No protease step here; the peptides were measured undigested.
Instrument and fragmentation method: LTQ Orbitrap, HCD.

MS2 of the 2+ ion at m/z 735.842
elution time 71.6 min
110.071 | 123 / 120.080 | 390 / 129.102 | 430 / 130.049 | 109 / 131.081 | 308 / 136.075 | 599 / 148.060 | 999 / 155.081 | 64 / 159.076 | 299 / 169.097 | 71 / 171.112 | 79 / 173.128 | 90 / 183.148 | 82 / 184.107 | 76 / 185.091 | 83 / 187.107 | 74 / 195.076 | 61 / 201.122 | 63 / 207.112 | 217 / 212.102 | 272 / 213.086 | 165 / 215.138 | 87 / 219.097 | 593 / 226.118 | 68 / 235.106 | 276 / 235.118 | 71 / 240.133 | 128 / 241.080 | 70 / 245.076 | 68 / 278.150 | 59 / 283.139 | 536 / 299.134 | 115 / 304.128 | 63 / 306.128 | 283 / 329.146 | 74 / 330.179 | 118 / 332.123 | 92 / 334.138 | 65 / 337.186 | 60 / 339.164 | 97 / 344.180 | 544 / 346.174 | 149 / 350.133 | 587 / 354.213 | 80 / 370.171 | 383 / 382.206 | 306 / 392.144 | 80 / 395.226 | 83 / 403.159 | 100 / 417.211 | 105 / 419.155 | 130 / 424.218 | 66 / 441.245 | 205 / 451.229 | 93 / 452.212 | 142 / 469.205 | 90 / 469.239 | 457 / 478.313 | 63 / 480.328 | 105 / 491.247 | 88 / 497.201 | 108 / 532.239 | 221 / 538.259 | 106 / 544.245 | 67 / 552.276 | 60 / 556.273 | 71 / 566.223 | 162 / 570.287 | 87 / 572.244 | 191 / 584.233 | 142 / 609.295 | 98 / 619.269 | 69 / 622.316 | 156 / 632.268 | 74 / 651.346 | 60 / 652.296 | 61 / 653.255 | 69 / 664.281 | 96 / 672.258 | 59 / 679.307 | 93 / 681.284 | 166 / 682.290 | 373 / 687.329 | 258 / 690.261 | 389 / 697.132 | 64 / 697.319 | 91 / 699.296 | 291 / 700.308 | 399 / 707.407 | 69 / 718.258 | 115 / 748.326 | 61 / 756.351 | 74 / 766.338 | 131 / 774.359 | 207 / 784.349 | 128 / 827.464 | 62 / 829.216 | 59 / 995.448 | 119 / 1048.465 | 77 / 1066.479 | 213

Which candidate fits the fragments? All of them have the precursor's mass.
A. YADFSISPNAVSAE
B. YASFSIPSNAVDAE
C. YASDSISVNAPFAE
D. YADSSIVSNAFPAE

A

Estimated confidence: 0.99
Interpreted peaks:
y1+ +E: 148.060
y2+ +A: 219.097
y3+ +S: 306.128
y7+: 687.329
y8+ +S: 774.359
b2+ +YA: 235.106
b3+ +D: 350.133
b4+ +F: 497.201
b5+ +S: 584.233
b6+ +I: 697.319
b7+ +S: 784.349
b9+ +PN: 995.448
b10+ +A: 1066.479
y1-H2O+: 130.049
y8-H2O+: 756.351
b3-H2O+: 332.123
b5-H2O+: 566.223
b6-H2O+: 679.307
b7-H2O+: 766.338
b10-H2O+: 1048.465
a2+: 207.112
a4+: 469.205
internal-PNA: 283.139
internal-SPN: 299.134
internal-ADF: 334.138
internal-SPNA: 370.171
internal-PNAV: 382.206
internal-PNAVS: 469.239
Imm-F: 120.080
Imm-Y: 136.075